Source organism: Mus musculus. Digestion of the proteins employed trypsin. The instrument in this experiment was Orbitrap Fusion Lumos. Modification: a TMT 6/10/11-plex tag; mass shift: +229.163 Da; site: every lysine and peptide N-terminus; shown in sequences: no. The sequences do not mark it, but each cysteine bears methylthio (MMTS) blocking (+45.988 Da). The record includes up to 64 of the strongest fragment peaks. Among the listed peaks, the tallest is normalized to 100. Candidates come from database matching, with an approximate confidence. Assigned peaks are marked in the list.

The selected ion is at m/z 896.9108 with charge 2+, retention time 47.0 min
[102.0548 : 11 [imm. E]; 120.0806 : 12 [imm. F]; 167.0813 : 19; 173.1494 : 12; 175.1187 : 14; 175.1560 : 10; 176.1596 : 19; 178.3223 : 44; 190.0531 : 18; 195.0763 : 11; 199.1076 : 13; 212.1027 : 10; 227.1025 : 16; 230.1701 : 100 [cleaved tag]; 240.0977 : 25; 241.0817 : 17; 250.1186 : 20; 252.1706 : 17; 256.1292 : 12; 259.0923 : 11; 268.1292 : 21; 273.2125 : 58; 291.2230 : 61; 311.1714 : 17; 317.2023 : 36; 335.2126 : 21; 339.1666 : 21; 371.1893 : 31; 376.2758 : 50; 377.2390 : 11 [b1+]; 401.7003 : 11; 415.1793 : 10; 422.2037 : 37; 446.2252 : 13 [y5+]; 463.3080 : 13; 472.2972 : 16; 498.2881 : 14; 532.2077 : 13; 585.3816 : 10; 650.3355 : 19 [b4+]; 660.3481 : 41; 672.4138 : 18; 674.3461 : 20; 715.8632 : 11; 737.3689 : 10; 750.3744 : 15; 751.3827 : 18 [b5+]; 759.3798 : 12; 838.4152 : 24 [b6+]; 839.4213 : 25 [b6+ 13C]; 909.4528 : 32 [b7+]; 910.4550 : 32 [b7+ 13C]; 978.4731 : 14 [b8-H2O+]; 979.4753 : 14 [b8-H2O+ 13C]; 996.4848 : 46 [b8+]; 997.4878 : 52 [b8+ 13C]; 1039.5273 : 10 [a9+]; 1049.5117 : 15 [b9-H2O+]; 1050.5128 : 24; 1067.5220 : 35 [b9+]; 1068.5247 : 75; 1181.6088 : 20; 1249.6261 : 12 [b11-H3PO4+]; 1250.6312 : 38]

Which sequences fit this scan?
- FSGETSASALS[+79.9663]PTSAA - 99%

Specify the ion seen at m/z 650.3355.
m/z: 650.3355 | Ion: b4+ | Description: the first 4 residues (FSGE), charge 1+